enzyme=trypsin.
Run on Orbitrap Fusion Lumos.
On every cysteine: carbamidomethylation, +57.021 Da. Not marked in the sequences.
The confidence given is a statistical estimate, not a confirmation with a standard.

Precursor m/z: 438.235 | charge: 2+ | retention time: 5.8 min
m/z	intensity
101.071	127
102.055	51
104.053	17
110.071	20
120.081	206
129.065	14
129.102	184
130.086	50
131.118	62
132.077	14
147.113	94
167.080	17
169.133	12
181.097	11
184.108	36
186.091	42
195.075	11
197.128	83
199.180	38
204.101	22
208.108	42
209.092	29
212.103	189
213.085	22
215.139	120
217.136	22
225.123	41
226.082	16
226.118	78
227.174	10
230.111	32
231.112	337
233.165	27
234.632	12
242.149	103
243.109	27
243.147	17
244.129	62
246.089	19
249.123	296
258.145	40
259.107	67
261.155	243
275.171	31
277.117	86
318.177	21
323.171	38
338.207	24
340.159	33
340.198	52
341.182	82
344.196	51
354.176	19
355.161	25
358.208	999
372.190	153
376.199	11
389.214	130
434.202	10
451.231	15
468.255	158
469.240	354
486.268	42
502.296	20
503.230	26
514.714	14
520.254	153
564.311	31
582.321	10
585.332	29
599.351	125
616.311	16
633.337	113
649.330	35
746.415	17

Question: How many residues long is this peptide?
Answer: 7 amino acid residues.

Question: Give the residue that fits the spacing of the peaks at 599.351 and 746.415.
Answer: The spacing of 147.064 matches phenylalanine (F), whose residue mass is 147.068.

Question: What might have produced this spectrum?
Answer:
#1 EFLQPNK, almost certain

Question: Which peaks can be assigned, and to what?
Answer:
ion	m/z
y1 +K	147.113
y2 +N	261.155
y3 +P	358.208
y4 +Q	486.268
y5 +L	599.351
y6 +F	746.415
b2 +EF	277.117
y1-H2O	129.102
y1-NH3	130.086
y2-H2O	243.147
y2-NH3	244.129
y3-H2O	340.198
y3-NH3	341.182
y4-H2O	468.255
y4-NH3	469.240
y5-NH3	582.321
b2-H2O	259.107
b3-H2O	372.190
a1	102.055
a2	249.123
internal PN-CO	184.108
internal PN	212.103
internal QP	226.118
internal LQ	242.149
internal QPN	340.159
immonium Q	101.071
immonium F	120.081

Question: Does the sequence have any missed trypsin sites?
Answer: None present.

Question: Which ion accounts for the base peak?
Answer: At m/z 358.208 the ion is y3, which denotes the last 3 residues (PNK), charge 1+.

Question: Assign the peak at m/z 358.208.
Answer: The annotation at m/z 358.208 is y3, which stands for the last 3 residues (PNK), charge 1+.

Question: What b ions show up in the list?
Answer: b2.